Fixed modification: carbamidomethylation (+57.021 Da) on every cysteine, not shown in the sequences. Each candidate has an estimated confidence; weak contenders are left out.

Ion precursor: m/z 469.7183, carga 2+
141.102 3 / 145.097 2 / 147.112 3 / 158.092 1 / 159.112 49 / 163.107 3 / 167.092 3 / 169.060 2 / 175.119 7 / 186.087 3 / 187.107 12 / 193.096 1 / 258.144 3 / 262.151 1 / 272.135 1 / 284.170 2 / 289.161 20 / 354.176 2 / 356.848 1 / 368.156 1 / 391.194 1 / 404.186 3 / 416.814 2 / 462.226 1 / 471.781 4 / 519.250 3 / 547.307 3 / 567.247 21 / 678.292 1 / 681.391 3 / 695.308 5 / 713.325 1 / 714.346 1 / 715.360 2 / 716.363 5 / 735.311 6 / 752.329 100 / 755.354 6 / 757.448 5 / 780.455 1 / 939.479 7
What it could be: {"SVGQYDNR": 0.99}
Modified residues: none; Molecular formula: C38H59N13O15; Calculated mass: 937.4254 Da; Mass error: -3.5 ppm; Bond coverage: 6 of 7; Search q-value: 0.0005; Taxon: Homo sapiens; Neutral mass: 937.422 Da; Order taken from the database: S1-V2
Fragment ions: 175.119 (y1) | 289.161 (y2) | 404.186 (y3) | 567.247 (y4) | 695.308 (y5) | 752.329 (y6) | 187.107 (b2) | 158.092 (y1-NH3) | 272.135 (y2-NH3) | 368.156 (y6-NH3^2+) | 354.176 (b4-H2O) | 159.112 (a2) | 186.087 (internal GQ)

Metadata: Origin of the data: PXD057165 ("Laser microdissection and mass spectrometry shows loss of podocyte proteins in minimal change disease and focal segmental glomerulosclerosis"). The material is from Homo sapiens. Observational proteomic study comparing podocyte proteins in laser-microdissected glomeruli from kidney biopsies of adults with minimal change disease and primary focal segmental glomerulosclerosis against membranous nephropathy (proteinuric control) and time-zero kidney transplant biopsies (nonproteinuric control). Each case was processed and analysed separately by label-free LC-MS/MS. Sample details: material: kidney glomeruli (laser-microdissected, FFPE biopsy); clinical group: control (time zero kidney transplant). Cleaved with trypsin. Data acquired on Q Exactive.